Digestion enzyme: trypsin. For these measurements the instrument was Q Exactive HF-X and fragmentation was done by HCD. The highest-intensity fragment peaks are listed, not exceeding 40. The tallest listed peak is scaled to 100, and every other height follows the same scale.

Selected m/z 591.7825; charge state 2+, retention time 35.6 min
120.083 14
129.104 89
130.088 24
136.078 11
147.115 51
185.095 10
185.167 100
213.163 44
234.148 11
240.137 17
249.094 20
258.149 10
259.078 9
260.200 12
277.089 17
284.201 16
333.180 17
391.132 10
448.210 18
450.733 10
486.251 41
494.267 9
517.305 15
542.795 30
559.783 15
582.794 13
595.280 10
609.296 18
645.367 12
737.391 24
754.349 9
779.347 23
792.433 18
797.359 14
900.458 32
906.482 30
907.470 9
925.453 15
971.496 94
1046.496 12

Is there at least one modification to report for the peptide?
Yes. What should be reported: oxidation on M1.

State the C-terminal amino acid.
K (lysine).

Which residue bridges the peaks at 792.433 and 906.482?
The distance between the peaks is 114.049, which fits the residue mass of asparagine (N), 114.043.

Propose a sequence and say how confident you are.
M(ox)ENFQEQLK
Reliability: 99%

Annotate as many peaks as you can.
{"y1": 147.115, "y2": 260.200, "y4": 517.305, "y5": 645.367, "y6": 792.433, "y7": 906.482, "b2": 277.089, "b3": 391.132, "y1-H2O": 129.104, "y1-NH3": 130.088, "b2-H2O": 259.078, "a2": 249.094, "precursor-CH4SO(2+)": 559.783, "immonium F": 120.083}
Probably co-isolated: VIAYKDEFAK (2+, m/z 592.33): b2 213.163, b3 284.201, y4 494.267, y5 609.296, y6 737.391, y7 900.458, y8 971.496